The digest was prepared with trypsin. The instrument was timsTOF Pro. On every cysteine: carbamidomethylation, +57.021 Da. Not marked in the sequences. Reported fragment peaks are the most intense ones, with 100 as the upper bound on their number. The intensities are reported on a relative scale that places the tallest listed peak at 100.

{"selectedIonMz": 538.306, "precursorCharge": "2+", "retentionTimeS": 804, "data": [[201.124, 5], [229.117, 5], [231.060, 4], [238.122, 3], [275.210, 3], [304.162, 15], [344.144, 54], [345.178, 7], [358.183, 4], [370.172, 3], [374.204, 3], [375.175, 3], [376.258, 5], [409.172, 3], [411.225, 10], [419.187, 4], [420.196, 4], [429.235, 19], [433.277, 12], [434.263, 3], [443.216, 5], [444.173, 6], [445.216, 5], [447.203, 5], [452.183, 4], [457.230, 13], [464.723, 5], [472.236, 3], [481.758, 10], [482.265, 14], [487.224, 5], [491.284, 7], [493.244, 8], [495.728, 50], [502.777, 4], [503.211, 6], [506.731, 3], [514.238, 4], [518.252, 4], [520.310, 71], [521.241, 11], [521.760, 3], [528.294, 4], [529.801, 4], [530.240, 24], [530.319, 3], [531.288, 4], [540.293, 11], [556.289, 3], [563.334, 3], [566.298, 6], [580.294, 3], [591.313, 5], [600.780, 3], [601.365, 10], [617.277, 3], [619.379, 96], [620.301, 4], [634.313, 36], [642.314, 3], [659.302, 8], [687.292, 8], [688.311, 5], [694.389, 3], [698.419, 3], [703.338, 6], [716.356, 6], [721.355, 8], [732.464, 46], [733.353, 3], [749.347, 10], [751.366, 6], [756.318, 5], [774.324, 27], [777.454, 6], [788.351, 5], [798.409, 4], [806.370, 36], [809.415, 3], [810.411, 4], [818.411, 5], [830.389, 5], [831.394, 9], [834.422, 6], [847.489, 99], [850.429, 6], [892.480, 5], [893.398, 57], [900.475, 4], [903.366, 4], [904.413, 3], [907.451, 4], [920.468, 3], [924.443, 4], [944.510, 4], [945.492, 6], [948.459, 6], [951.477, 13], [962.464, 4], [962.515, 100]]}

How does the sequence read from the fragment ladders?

The precursor sits at m/z 538.306 with charge 2+, so the neutral mass is 1074.597 Da.

y series, reading in from the C-terminus, initial value water plus a proton (19.018):
y2 275.210: +256.192 = tentatively K + K
y3 376.258: +101.048 = T
y4 433.277: +57.019 = G
y5 520.310: +87.033 = S
y6 619.379: +99.069 = V
y7 732.464: +113.085 = L/I
y8 847.489: +115.025 = D
y9 962.515: +115.026 = D
Remainder from the last y ion to MH+: 113.09 = L/I

We read the b series from the N-terminus, starting from a proton (1.007):
b2 229.117: +228.110 = a gap consistent with D + L/I, or E + V, or M + P
b3 344.144: +115.027 = D
b4 457.230: +113.086 = L/I

The steps fix LDDLVSGT<256.192>, where a mass stands for residues that they leave open. Mass does not tell L from I, so L stands for either.

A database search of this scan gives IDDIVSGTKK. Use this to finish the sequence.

256.192: KK, 256.190 by calculation
The whole peptide comes to 1074.592 Da, against 1074.597 measured.

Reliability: very strong, 99%
Assigned peaks: 201.124: a2+; 229.117: b2+; 231.060: int(DD); 275.210: y2+; 344.144: b3+; 345.178: int(VSGT); 374.204: int(SGTK); 376.258: y3+; 429.235: a4+; 433.277: y4+; 443.216: int(DDIV); 457.230: b4+; 481.758: y9++; 520.310: y5+; 601.365: y6-H2O+; 619.379: y6+; 732.464: y7+; 847.489: y8+; 944.510: y9-H2O+; 945.492: y9-NH3+; 962.515: y9+